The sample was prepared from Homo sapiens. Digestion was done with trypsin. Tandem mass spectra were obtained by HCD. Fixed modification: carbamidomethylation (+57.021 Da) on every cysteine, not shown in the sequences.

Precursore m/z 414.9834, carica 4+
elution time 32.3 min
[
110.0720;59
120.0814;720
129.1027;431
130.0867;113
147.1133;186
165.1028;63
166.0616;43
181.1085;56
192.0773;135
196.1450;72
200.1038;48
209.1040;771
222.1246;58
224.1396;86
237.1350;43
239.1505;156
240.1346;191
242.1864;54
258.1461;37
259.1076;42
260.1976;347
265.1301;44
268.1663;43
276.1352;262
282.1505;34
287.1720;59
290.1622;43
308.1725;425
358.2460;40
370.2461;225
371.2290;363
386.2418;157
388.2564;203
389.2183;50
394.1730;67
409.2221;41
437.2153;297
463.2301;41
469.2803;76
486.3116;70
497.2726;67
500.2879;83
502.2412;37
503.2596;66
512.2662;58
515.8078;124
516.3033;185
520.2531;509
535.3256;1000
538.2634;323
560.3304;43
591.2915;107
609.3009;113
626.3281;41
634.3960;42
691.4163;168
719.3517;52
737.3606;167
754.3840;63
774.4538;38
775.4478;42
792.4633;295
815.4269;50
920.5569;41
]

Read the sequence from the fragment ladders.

Precursor neutral mass is 1655.904 Da (m/z 414.9834, charge state 4+).

y series (read from the C-terminus; start 19.018, water plus a proton):
y1 147.1133: +128.0955 = K
y2 260.1976: +113.0843 = L/I
y3 388.2564: +128.0588 = Q
y4 535.3256: +147.0692 = F
y5 634.3960: +99.0704 = V
y6 691.4163: +57.0203 = G
y7 792.4633: +101.0470 = T
y8 920.5569: +128.0936 = K
Last y -> MH+ (whole peptide): 736.35 = a gap of unknown composition

b series | from N-terminus | start H+ (1.007):
b2 209.1040: +208.0967 = a gap that fits A + H (order open)
b3 308.1725: +99.0685 = V
b4 437.2153: +129.0428 = E
b5 538.2634: +101.0481 = T
b6 609.3009: +71.0375 = A
b7 737.3606: +128.0597 = Q

What the steps support is {208.0967}VETAQKTGVFQLK; they leave the rest open. Read L as L or I.

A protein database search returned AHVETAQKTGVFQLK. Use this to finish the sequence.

- AH: calculated 208.096, observed 208.0967
Total: 1655.900 Da calculated, 1655.904 Da from the precursor.

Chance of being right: 0.99
Explained peaks:
mz,ion
535.3256,y4
209.1040,b2
120.0814,immonium F
520.2531,b5-H2O
129.1027,y1-H2O
308.1725,b3
371.2290,y3-NH3
260.1976,y2
538.2634,b5
437.2153,b4
792.4633,y7
276.1352,FQ internal
370.2461,y3-H2O
388.2564,y3
240.1346,TGV-H2O internal
147.1133,y1
516.3033,y9-NH3²⁺
691.4163,y6
737.3606,b7
386.2418,KTGV internal
515.8078,y9-H2O²⁺
609.3009,b6
130.0867,y1-NH3
591.2915,b6-H2O
503.2596,b10-H2O²⁺
110.0720,immonium H
287.1720,KTG internal
512.2662,b10²⁺
181.1085,a2
242.1864,y2-H2O
719.3517,b7-H2O
389.2183,FQL internal
200.1038,AQ internal
237.1350,HV internal
560.3304,y10²⁺
290.1622,b3-H2O
268.1663,y4²⁺
634.3960,y5
920.5569,y8
409.2221,a4
626.3281,b12-H2O²⁺
774.4538,y7-H2O
258.1461,TGV internal